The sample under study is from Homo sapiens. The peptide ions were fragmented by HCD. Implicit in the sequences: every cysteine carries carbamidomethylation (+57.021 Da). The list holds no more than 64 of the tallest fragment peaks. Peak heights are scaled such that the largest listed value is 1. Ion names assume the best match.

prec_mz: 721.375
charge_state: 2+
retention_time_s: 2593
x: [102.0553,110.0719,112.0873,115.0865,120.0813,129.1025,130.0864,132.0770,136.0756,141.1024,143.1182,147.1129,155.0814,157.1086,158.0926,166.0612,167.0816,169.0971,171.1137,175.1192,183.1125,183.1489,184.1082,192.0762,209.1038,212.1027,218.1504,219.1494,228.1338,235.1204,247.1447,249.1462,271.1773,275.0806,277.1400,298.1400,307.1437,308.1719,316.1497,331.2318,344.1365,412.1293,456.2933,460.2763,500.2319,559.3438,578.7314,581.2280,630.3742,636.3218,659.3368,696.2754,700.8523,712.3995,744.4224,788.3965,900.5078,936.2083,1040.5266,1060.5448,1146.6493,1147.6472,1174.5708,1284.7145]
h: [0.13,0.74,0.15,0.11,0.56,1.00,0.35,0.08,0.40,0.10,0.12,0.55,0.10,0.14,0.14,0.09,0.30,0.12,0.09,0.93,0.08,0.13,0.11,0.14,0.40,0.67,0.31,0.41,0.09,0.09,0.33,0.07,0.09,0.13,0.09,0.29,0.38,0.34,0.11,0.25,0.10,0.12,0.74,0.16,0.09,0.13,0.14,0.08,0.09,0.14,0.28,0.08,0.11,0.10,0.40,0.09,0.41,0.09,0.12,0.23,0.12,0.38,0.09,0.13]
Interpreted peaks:
imm. E 102.0553
y1-H2O 129.1025
y1-NH3 130.0864
a2 143.1182
y1 147.1129
b2 171.1137
y2 218.1504
y3 331.2318
y4 460.2763
y5 559.3438
y6 630.3742
y12(2+) 636.3218
y7 744.4224
y9 900.5078
y10 1060.5448
y11 1174.5708
Interpretation: VAPNCGVNAVELAK (99%)
Modified residues: only the fixed ones
Elemental formula: C61H104N18O20S
Calculated monoisotopic mass: 1440.7395 Da
Cleavages seen: 11 of 13
Measured neutral mass: 1440.735 Da
Residues the ladder does not order: V1-A2, G6-V7